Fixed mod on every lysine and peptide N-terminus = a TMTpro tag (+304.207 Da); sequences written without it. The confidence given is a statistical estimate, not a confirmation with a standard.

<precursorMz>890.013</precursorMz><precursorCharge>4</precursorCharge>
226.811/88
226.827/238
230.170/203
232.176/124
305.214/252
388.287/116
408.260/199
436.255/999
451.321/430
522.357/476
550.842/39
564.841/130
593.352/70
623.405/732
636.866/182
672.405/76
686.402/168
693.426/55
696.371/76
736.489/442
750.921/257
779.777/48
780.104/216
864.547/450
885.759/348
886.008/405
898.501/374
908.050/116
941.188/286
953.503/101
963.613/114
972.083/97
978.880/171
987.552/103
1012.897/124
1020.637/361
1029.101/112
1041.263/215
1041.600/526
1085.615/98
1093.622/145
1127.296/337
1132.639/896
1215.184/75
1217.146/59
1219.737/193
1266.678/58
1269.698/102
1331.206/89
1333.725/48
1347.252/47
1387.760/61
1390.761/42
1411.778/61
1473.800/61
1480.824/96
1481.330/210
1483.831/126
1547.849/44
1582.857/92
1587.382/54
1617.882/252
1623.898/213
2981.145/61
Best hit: MPYKGSVENGAYKAQGVQLTAK
Certainty: 99%
Modified residues: only the fixed ones; Intensity explained: 68%; Cleavages seen: 18 of 21; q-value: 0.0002; Residues whose order the peaks leave open: P2-Y3, G10-A11, A14-Q15
Annotation: 436.255 [b1+], 623.405 [y3+], 1041.600 [y21+++ M+1], 522.357 [y2+], 864.547 [y5+], 736.489 [y4+], 451.321 [y1+], 886.008 [prec-NH3++++ M+1], 898.501 [b17+++], 1020.637 [y7+], 885.759 [prec-NH3++++], 941.188 [b18+++], 750.921 [b8++], 305.214 [cleaved tag], 780.104 [b13+++], 1041.263 [y21+++], 408.260 [a1+], 1219.737 [y9+], 636.866 [b6++], 978.880 [b19+++], 686.402 [b7++], 1093.622 [y15++], 564.841 [b4++], 908.050 [y11++], 963.613 [y6+], 1029.101 [y14++], 953.503 [b12++], 972.083 [y13++], 696.371 [b3+], 1215.184 [y18++], 593.352 [b5++], 693.426 [int PYK], 1347.252 [b17++]

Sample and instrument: The protein sample was treated with trypsin for digestion. Instrument: Orbitrap Fusion Lumos.